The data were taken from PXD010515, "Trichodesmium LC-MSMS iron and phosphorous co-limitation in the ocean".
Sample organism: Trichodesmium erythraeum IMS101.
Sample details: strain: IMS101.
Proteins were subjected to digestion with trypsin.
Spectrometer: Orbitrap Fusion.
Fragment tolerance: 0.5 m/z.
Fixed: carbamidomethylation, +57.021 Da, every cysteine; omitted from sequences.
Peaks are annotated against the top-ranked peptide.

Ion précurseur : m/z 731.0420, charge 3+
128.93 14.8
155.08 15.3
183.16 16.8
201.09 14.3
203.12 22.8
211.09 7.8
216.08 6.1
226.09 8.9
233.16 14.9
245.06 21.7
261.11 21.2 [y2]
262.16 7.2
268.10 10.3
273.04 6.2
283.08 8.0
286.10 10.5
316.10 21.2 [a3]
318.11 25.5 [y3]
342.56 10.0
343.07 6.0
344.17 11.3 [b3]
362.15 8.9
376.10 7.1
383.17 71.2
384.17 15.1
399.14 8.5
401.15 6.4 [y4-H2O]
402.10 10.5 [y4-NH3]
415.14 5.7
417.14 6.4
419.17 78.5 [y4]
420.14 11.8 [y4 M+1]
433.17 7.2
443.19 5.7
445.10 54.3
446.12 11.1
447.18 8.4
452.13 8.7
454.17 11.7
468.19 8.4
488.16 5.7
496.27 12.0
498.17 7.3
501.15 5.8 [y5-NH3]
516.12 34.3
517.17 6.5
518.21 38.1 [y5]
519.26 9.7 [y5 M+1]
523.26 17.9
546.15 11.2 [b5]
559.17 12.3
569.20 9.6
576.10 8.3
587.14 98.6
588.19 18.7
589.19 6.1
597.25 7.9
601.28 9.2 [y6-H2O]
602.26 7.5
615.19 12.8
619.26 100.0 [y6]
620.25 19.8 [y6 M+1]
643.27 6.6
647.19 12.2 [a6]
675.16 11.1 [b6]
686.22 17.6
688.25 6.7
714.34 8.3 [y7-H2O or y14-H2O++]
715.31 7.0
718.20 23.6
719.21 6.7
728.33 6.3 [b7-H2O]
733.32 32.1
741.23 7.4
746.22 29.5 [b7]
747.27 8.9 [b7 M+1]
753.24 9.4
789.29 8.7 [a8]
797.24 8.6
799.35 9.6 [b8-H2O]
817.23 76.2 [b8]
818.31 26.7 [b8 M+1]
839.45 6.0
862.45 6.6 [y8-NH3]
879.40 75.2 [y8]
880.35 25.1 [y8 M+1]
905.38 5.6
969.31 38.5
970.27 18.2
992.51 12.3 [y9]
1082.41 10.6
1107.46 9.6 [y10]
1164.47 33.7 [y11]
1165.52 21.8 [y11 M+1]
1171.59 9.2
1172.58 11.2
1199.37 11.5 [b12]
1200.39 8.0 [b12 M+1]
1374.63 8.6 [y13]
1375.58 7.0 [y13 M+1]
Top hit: VM[Oxidation]PMAEAAPLGDLFITVTGNK
Confidence: 0.55
Other possibilities: VMPM[Oxidation]AEAAPLGDLFITVTGNK (0.45)
These differ only in where the modification sits.
Measured neutral mass: 2190.104 Da